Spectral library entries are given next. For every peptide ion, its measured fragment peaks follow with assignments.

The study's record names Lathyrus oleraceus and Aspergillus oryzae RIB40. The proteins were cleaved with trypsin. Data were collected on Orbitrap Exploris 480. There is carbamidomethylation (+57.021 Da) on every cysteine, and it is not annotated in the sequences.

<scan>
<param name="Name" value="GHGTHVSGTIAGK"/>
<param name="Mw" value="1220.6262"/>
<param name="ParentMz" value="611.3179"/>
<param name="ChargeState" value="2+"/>
<mz>129.10 130.09 136.08 147.11 167.09 178.06 186.12 187.11 195.09 195.11 204.13 234.10 252.11 275.17 278.12 296.14 335.15 353.16 355.07 356.07 388.26 391.67 394.70 395.21 400.18 408.69 417.70 435.24 451.24 455.18 460.24 462.22 490.22 492.24 514.28 526.25 538.27 546.33 561.29 567.24 582.81 584.80 589.28 593.80 593.90 602.32 602.82 633.36 672.35 732.43 768.90 806.40 816.38 834.39 869.49 929.47 947.49 970.54 983.49 1009.54 1018.51 1027.55 1075.53 1234.94</mz>
<intensity>569 217 245 430 327 236 141 86 823 64 898 97 286 761 65 103 104 189 146 293 140 65 69 73 73 242 329 94 108 66 147 100 198 65 160 74 83 121 82 83 228 161 286 1000 75 200 241 428 71 310 94 72 253 223 285 187 183 244 74 94 190 549 102 64</intensity>
<ann>"y1-H2O" "y1-NH3" "" "y1" "a2" "" "y2-H2O" "y2-NH3" "b2" "" "y2" "b3-H2O" "b3" "y3" "" "internal-HGT" "b4-H2O" "b4" "" "" "y4" "" "" "internal-GTHV" "" "b9-H2O^2" "b9^2" "y9^2" "" "" "" "a5" "b5" "" "y11^2" "" "b12^2" "y6" "" "" "y12^2" "" "b6" "" "" "parent-H2O^2" "parent-NH3^2" "y7" "" "y8" "" "" "b9-H2O" "b9" "y9" "b10-H2O" "b10" "y10" "" "y11-H2O" "b11" "y11" "b12" ""</ann>
</scan>
How sure: near certain

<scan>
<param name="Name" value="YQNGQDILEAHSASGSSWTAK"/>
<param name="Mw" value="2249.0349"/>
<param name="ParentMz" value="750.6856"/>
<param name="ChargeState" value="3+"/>
<mz>129.10 130.07 130.09 136.08 147.04 147.11 159.09 181.06 181.10 213.12 218.15 258.08 275.10 283.10 292.13 300.13 301.12 319.20 406.17 407.23 415.16 474.26 526.19 528.24 559.77 560.26 592.31 595.29 639.27 659.81 684.66 686.75 690.34 690.66 716.35 721.34 727.33 732.39 733.35 736.37 739.02 745.02 772.89 821.39 823.40 830.41 830.90 885.94 894.43 922.95 962.45 970.97 971.45 979.96 1026.98 1035.49 1035.97 1049.50 1118.53 1189.56 1318.61 1319.64 1431.67 1432.71</mz>
<intensity>62 76 33 1000 24 101 58 26 385 35 77 48 117 25 329 35 30 72 35 72 54 67 56 30 64 25 26 50 27 59 41 28 49 108 157 24 25 37 48 50 49 55 82 42 135 124 95 41 141 145 28 61 143 373 38 95 105 54 162 107 110 66 91 56</intensity>
<ann>"y1-H2O" "" "y1-NH3" "immonium Y" "" "y1" "immonium W" "" "" "" "y2" "" "b2-NH3" "" "b2" "internal-QNG" "internal-GQD" "y3" "b3" "" "internal-NGQD" "" "" "" "y11^2" "" "y5" "y12^2" "" "y13^2" "" "" "" "" "y14^2" "" "" "" "" "y7" "" "parent-NH3^3" "y15^2" "y16-H2O^2" "y8" "y16^2" "" "" "y9" "y18^2" "" "y19-H2O^2" "y19-NH3^2" "y19^2" "" "y20-NH3^2" "" "" "y11" "y12" "y13" "" "" ""</ann>
</scan>
How sure: near certain

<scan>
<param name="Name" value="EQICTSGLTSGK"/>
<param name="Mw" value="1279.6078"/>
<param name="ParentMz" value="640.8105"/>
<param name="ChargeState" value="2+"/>
<mz>120.08 129.07 129.10 133.04 136.08 147.08 147.11 148.06 185.06 203.07 204.13 212.10 231.06 235.11 240.10 241.08 251.10 258.11 281.11 291.17 295.13 301.12 319.92 325.19 353.18 392.21 409.83 426.64 439.11 447.15 457.12 465.15 493.16 557.73 562.32 567.28 649.35 750.40 868.42 910.43 1003.22 1023.52 1162.72</mz>
<intensity>218 314 120 187 146 183 100 90 108 86 93 119 132 163 717 119 111 615 204 192 118 245 90 232 220 230 94 90 108 158 137 135 256 98 196 96 453 772 254 1000 95 646 99</intensity>
<ann>"" "" "y1-H2O" "immonium C(cam)" "" "" "y1" "" "" "" "y2" "" "" "" "b2-H2O" "b2-NH3" "" "b2" "" "y3" "" "" "" "" "b3-H2O" "y4" "" "" "" "" "" "" "" "" "y6" "y11-H2O^2" "y7" "y8" "" "y9" "" "y10" ""</ann>
</scan>
How sure: near certain

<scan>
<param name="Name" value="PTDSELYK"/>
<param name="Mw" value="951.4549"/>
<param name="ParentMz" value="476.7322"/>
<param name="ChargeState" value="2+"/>
<mz>126.09 129.10 130.09 136.08 147.11 153.10 171.11 181.10 199.07 199.11 217.08 249.16 286.10 292.17 296.12 304.11 310.18 314.10 314.14 330.17 332.11 383.16 397.14 401.17 415.14 423.26 427.19 433.15 435.69 443.14 445.19 455.20 468.23 493.22 502.21 512.20 518.25 528.23 530.21 546.24 552.30 608.26 615.30 625.28 639.34 641.35 643.30 681.32 691.29 709.31 710.31 754.36 778.36 798.32 811.38 812.37 837.40 838.39 839.35 840.36 855.41 865.40 884.36 912.35</mz>
<intensity>31 251 231 356 388 21 478 31 21 200 109 34 28 40 61 32 423 64 114 90 118 25 20 47 82 139 21 135 24 28 83 22 18 19 41 83 42 74 193 98 49 24 66 44 236 23 115 18 25 35 20 496 21 25 21 39 64 48 28 50 1000 66 59 49</intensity>
<ann>"" "y1-H2O" "y1-NH3" "immonium Y" "y1" "" "a2" "b2-H2O" "internal-TD-H2O" "b2" "internal-TD" "" "internal-TDS-H2O" "y2-H2O" "b3-H2O" "internal-TDS" "y2" "" "b3" "internal-SEL" "internal-DSE" "b4-H2O" "" "b4" "" "y3" "" "internal-TDSE" "" "" "internal-DSEL" "" "" "" "a5" "b5-H2O" "" "" "b5" "" "y4" "" "" "b6-H2O" "y5" "" "b6" "" "" "" "" "y6" "" "" "" "" "y7-H2O" "y7-NH3" "" "" "y7" "" "" ""</ann>
</scan>
How sure: near certain